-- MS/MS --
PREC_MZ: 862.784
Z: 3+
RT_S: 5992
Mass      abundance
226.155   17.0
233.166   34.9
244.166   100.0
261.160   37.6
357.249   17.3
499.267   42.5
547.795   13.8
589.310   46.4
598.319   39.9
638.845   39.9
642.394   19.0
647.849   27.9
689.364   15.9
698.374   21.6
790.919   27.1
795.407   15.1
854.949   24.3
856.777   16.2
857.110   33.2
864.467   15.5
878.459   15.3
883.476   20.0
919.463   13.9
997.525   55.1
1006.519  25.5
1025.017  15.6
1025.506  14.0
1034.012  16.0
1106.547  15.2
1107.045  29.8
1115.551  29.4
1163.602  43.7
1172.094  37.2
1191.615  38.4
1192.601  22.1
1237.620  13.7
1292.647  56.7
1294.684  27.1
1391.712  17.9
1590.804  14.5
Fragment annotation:
244.17 y2
1292.65 y11
997.53 b8
589.31 b10-H2O++
1163.60 y20++
499.27 b8++
638.85 b11-H2O++
598.32 b10++
1191.62 y10
261.16 b2
1172.09 b20++
233.17 a2
857.11 prec-NH3+++
1107.05 y19++
1115.55 b19++
647.85 b11++
790.92 b14++
1294.68 b11
1006.52 y8
854.95 b15++
698.37 b12++
883.48 b7
1391.71 y12
357.25 y3
226.16 y2-H2O
856.78 prec-H2O+++
1034.01 b18++
689.36 b12-H2O++
1025.02 b18-H2O++
878.46 y7
1106.55 b19-H2O++
795.41 y14++
1025.51 b18-NH3++
919.46 b16++
547.80 b9++
Peptide: IFLSERHNPTVTGQQEQTYLPK
Estimated confidence: 0.99
Modifications: none; Monoisotopic mass: 2585.3238 Da; Backbone bonds with an ion: 14 of 21; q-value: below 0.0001; Protein: La-related protein 4 (Larp4, Q8BWW4); Taxon: Mus musculus; Neutral mass: 2585.330 Da; Order not fixed by the main ion series: I1-F2, S4-H7, G13-Q14, Q17-T18, P21-K22

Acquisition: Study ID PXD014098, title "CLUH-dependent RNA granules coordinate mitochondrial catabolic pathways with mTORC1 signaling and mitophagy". The sample under study is from Mus musculus. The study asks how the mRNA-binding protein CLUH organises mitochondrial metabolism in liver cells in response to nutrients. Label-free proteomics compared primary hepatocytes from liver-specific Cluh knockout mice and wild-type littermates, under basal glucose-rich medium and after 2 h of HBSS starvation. Experimental condition: material: primary hepatocytes; genotype: liver-specific Cluh knockout. The protease here was trypsin. Recorded with HCD fragmentation (instrument: Q Exactive).